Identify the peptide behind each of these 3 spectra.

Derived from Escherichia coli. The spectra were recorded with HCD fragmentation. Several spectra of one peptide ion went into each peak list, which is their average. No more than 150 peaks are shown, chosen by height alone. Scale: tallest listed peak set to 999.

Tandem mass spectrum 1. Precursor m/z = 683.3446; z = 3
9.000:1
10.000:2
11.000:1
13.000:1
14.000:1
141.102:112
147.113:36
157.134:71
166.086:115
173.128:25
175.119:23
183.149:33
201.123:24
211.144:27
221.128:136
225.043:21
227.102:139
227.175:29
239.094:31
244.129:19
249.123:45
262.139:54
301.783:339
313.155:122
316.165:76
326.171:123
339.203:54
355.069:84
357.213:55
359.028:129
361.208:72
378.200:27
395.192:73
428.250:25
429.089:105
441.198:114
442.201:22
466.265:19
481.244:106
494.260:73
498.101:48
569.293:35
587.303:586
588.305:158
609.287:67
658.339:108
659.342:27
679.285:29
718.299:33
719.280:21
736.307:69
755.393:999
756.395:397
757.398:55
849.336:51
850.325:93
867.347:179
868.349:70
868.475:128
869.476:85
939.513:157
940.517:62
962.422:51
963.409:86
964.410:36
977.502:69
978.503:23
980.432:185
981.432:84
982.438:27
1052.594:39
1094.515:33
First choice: TFNC[+57.0215]GVGM[+15.9949]IIALPAPEVDK (confidence 99%)
Peak annotations: y1 (147.113); internal LP-CO (183.149); internal LP (211.144); a2 (221.128); internal PE (227.102); internal II (227.175); y2-H2O (244.129); b2 (249.123); y2 (262.139); internal PEV (326.171); y3 (361.208); y7++ (378.200); internal PAPE (395.192); internal PEVD (441.198); internal PEVD 13C (442.201); internal PAPEV (494.260); y5-H2O (569.293); y5 (587.303); y5 13C (588.305); internal PAPEVD (609.287); y6 (658.339); y6 13C (659.342); b6 (679.285); b7-H2O (718.299); b7-NH3 (719.280); b7 (736.307); y7 (755.393); y7 13C (756.395); y7 13C2 (757.398); y8 (868.475); y8 13C (869.476); y9 (939.513); y9 13C (940.517); y10 (1052.594)

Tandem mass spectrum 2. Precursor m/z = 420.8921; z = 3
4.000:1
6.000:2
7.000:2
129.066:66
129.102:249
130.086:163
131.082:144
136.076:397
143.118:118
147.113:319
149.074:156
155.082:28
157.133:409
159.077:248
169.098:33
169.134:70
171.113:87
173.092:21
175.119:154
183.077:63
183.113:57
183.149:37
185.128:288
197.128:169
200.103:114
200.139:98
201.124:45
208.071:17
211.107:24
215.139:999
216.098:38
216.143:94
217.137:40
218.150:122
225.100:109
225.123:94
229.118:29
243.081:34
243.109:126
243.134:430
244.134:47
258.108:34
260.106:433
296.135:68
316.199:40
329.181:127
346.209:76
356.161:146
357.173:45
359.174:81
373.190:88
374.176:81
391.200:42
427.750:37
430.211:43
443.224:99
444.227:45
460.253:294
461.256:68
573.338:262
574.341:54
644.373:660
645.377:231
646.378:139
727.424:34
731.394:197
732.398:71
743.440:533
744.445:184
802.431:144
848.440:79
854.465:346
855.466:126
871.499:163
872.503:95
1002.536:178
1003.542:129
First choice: EIM[+15.9949]QVALNQAK (confidence 99%)
Peak annotations: y1-H2O (129.102); y1-NH3 (130.086); internal VA-CO (143.118); y1 (147.113); internal AL-CO (157.133); internal VA (171.113); internal AL (185.128); internal QA (200.103); y2-H2O (200.139); y2-NH3 (201.124); a2 (215.139); a2 13C (216.143); y2 (218.150); b2-H2O (225.123); internal NQ (243.109); b2 (243.134); b2 13C (244.134); y3-NH3 (329.181); y3 (346.209); y4-NH3 (443.224); y4-NH3 13C (444.227); y4 (460.253); y4 13C (461.256); y5 (573.338); y5 13C (574.341); y6 (644.373); y6 13C (645.377); y6 13C2 (646.378); y7 (743.440); y7 13C (744.445); y8 (871.499); y8 13C (872.503)

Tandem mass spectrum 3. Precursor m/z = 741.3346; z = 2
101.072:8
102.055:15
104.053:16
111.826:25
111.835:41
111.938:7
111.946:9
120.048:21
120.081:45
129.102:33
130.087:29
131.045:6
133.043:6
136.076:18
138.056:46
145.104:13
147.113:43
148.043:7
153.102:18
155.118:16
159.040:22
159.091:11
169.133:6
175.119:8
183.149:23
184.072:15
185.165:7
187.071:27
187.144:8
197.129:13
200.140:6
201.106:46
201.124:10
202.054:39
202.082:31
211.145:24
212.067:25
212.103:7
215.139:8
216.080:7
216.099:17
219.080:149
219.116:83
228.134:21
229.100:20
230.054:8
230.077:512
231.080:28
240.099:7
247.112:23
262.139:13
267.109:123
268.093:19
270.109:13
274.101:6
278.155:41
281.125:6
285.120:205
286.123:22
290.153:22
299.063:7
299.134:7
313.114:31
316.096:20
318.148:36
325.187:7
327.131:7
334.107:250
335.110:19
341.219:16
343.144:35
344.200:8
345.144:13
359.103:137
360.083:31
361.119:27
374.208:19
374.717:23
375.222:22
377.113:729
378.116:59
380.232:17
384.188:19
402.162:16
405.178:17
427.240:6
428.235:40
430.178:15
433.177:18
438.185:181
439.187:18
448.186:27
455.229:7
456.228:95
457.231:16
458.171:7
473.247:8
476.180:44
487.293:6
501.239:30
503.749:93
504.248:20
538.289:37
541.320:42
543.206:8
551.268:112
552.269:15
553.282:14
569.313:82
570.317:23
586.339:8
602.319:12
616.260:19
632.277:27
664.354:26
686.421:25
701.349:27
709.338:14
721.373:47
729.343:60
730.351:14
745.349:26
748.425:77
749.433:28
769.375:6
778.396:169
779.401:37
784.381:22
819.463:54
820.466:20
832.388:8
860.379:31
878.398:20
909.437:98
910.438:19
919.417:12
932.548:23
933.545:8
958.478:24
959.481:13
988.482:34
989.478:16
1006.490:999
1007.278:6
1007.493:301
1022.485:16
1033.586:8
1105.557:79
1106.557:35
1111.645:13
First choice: [+43.0058]-DAM[+15.9949]VPMGGLLC[+57.0215]MK (confidence 99%)
Peak annotations: imm(M) (104.053); y1-H2O (129.102); y1-NH3 (130.087); a1 (131.045); imm(C(cam)) (133.043); y1 (147.113); b1 (159.040); internal VP-CO (169.133); internal VP (197.129); internal PM-CO (201.106); a2 (202.082); b2-H2O (212.067); internal AM[+15.9949] (219.080); internal M[+15.9949]V-CO (219.116); internal GGL (228.134); internal PM (229.100); b2 (230.077); b2 13C (231.080); internal M[+15.9949]V (247.112); y2 (278.155); internal PMG (286.123); b3-CH4SO (313.114); internal AM[+15.9949]V (318.148); internal GGLL (341.219); internal PMGG (343.144); b3-H2O (359.103); b3 (377.113); b3 13C (378.116); y3 (438.185); y3 13C (439.187); a4 (448.186); internal PMGGL (456.228); internal PMGGL 13C (457.231); b4-H2O (458.171); b4 (476.180); y9++ (503.749); y9++ 13C (504.248); y4 (551.268); y4 13C (552.269); y10++ (553.282); internal PMGGLL (569.313); internal PMGGLL 13C (570.317); y5 (664.354); precursor-CH4SO++ (709.338); y6 (721.373); y7 (778.396); y7 13C (779.401); y8 (909.437); y8 13C (910.438); y9 (1006.490); y9 13C (1007.493); y10 (1105.557); y10 13C (1106.557)